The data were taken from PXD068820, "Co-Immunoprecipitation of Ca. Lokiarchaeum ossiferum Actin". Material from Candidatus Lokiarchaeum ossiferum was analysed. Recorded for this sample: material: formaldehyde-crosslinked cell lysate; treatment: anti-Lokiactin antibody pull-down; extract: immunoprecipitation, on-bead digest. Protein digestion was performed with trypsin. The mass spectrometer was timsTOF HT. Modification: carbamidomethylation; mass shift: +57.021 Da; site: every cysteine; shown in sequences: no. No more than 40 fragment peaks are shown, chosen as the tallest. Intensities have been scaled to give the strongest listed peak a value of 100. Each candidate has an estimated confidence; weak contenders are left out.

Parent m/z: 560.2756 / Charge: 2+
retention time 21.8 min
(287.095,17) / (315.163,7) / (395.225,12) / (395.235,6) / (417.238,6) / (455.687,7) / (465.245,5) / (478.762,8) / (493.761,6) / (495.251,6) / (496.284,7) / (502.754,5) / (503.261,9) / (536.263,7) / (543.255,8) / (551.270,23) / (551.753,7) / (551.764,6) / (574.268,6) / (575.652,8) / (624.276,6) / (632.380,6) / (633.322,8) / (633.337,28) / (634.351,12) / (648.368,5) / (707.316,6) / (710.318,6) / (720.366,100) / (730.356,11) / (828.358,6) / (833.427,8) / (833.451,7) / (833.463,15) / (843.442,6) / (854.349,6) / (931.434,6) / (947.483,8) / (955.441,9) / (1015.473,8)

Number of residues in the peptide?
10 residues.

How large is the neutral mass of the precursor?
1118.537 Da [(m/z − 1.00728) × 2].

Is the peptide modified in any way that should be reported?
None to report.

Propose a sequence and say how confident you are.
1. DGNISHTFTK, 99%

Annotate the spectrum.
287.10: b3
395.23: y3
465.25: y8-H2O++
493.76: y9-H2O++
496.28: y4
502.75: y9++
551.27: prec-H2O++
551.76: prec-NH3++
624.28: b6
633.34: y5
707.32: b7-H2O
720.37: y6
833.45: y7
947.48: y8
955.44: b9-H2O

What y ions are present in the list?
y3, y4, y5, y6, y7, y8 and y9.

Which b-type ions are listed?
b3 and b6.